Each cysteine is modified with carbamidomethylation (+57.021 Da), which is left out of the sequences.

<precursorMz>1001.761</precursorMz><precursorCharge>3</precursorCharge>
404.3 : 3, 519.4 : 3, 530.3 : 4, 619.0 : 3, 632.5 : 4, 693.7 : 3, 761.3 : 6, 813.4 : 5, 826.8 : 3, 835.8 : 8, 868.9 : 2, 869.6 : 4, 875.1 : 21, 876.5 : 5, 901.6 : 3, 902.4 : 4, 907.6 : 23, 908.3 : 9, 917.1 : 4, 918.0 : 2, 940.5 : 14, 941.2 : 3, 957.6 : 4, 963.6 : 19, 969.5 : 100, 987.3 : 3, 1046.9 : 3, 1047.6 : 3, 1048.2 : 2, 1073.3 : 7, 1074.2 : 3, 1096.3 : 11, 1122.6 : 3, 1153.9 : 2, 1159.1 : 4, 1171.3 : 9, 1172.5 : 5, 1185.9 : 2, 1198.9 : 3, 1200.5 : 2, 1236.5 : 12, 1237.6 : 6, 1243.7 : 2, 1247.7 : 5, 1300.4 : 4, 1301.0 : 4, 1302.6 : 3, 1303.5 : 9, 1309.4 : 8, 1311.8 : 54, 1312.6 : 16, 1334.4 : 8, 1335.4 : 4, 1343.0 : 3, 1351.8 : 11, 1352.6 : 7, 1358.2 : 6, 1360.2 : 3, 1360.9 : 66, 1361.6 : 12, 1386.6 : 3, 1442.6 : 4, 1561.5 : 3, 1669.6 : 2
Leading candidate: SPVPESTDGSKDELNIYS(+79.97)QDELDDNR
Est. probability: 99%
Not ruled out: none
Calculated monoisotopic mass: 3002.2666 Da
Labelled peaks: 404.3 is y3+ | 519.4 is y4+ | 761.3 is y6+ | 813.4 is b8+ | 835.8 is b16++ | 875.1 is y22+++ or y23-H3PO4+++ | 876.5 is y7+ | 902.4 is y14++ | 907.6 is y23+++ | 908.3 is b17-H2O++ or b17-NH3++ | 917.1 is b17++ | 969.5 is precursor-H3PO4+++ | 987.3 is y8-NH3+ | 1096.3 is y18++ | 1171.3 is y9+ | 1172.5 is y9+ isotope | 1200.5 is b12+ | 1236.5 is y10-H3PO4+ | 1237.6 is y10-H3PO4+ isotope | 1247.7 is y21++ | 1300.4 is b23++ | 1303.5 is y22-NH3++ or y22-H2O++ | 1309.4 is b24-H3PO4++ | 1311.8 is y22++ or y23-H3PO4++ | 1334.4 is y10+ | 1335.4 is y10+ isotope | 1351.8 is y23-H2O++ | 1358.2 is b24++ | 1360.9 is y23++ | 1442.6 is b14+ | 1561.5 is y12+ | 1669.6 is b16+

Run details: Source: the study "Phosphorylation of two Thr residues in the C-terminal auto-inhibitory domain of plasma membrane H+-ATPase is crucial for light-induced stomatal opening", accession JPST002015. Sample origin: Arabidopsis thaliana. The study asks how blue light activates the plasma membrane H+-ATPase in Arabidopsis guard cells. Guard cell protoplasts pre-illuminated with red light were given a blue light pulse and sampled before and at timepoints after the pulse for phosphoproteome analysis. Site-directed mutants of AHA1 phosphosites were used to test function. Sample details: material: guard cell protoplasts; extract: phosphopeptides (HAMMOC enrichment). The proteins underwent trypsin digestion. MS instrument: LTQ Orbitrap. The fragment scans are low resolution (about ±0.5 m/z).